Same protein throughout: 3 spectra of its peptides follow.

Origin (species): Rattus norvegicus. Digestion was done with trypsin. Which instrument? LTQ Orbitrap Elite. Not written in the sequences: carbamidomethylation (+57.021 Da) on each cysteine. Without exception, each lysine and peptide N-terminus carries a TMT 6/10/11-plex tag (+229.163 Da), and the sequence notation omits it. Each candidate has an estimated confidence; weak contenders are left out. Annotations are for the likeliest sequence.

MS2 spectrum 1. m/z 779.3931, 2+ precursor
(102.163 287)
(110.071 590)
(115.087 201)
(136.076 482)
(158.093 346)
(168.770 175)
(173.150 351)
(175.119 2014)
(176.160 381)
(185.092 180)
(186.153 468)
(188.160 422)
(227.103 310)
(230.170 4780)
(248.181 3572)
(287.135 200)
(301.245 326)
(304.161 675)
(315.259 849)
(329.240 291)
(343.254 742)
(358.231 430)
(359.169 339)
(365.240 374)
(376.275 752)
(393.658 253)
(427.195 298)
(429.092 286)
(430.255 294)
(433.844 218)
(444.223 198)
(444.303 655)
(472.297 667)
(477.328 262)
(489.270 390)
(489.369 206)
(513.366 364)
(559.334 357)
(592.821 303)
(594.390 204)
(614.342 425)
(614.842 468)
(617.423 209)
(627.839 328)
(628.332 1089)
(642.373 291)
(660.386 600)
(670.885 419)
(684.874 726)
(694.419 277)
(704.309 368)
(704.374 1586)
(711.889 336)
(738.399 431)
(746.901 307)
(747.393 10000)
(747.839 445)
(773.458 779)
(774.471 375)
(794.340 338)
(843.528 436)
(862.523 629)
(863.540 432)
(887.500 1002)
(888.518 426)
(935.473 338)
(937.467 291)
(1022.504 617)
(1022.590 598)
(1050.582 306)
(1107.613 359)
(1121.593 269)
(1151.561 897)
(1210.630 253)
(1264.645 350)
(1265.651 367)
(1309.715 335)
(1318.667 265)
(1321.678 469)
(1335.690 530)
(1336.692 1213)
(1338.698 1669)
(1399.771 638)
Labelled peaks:
mz,ion
175.119,y1
304.161,y2
343.254,b1
472.297,b2
559.334,b3
660.386,b4
773.458,b5
887.500,b6
1050.582,b7
158.093,y1-NH3
287.135,y2-NH3
444.223,y4-CH4SO
642.373,b4-H2O
315.259,a1
444.303,a2
747.393,precursor-CH4SO^2
136.076,immonium Y
230.170,tag ion
Best match: LESTLNYGM[Oxidation]ER (near certain)

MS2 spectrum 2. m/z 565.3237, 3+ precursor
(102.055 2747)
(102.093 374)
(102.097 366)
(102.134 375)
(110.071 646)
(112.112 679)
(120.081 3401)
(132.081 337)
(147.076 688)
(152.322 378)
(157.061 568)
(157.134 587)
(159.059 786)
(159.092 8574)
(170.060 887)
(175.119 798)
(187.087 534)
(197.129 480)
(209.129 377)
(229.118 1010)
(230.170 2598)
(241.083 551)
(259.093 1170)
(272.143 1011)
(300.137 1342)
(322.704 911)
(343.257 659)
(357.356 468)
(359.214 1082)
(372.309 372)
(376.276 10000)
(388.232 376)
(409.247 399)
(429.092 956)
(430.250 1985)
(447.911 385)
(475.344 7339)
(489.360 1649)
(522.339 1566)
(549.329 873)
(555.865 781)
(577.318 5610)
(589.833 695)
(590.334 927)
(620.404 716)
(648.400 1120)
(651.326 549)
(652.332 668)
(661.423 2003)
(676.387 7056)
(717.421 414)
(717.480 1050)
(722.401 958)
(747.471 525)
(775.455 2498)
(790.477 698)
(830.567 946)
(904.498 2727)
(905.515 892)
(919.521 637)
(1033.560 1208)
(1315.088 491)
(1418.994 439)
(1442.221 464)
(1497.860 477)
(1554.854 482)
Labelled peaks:
mz,ion
376.276,y1
475.344,y2
661.423,y3
359.214,b1
430.250,b2
577.318,b3
676.387,b4
775.455,b5
904.498,b6
322.704,y3-NH3^2
549.329,a3
229.118,int(VE)
241.083,int(EE-H2O)
259.093,int(EE)
102.055,immonium E
120.081,immonium F
159.092,immonium W
230.170,tag ion
Best match: EAFVVEEWVK (near certain)

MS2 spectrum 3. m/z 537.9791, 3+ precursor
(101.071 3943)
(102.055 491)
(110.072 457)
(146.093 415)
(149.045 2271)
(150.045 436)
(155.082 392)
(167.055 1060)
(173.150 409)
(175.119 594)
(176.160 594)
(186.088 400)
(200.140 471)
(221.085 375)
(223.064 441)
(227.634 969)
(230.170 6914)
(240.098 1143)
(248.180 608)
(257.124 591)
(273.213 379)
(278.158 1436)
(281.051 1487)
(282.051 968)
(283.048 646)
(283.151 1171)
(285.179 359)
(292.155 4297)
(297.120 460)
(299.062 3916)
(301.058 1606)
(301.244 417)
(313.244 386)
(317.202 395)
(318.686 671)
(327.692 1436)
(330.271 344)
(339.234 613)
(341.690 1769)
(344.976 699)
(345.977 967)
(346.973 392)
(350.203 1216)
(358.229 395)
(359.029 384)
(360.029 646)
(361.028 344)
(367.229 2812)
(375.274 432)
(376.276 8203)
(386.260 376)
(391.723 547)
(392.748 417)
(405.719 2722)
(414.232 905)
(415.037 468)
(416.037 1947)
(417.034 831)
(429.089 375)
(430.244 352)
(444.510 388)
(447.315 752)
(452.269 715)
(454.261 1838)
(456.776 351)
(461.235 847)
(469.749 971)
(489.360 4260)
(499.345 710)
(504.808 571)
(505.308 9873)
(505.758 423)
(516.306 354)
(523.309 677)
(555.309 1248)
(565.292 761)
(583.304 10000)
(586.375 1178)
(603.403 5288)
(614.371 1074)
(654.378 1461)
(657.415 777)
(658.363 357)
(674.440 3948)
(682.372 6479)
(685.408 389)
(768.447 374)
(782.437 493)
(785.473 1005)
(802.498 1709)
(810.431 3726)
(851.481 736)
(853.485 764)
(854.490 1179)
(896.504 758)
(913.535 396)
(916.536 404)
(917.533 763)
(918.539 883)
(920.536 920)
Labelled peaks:
mz,ion
376.276,y1
489.360,y2
603.403,y3
674.440,y4
802.498,y5
367.229,b1
454.261,b2
227.634,b2^2
583.304,b3
292.155,b3^2
682.372,b4
341.690,b4^2
810.431,b5
405.719,b5^2
469.749,b6^2
586.375,y3-NH3
657.415,y4-NH3
785.473,y5-NH3
913.535,y6-NH3
565.292,b3-H2O
283.151,b3-H2O^2
461.235,b6-NH3^2
339.234,a1
555.309,a3
654.378,a4
782.437,a5
186.088,int(AN)
257.124,int(QQ)
101.071,immonium Q
102.055,immonium E
110.072,immonium H
230.170,tag ion
Best match: HSEVQQANLK (near certain)

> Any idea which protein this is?
Coatomer subunit beta' (Copb2, O35142).

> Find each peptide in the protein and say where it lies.
LESTLNYGMER (263-273), HSEVQQANLK (319-328), EAFVVEEWVK (803-812).

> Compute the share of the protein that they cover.
Sequence coverage is 3% (31 of 905 residues).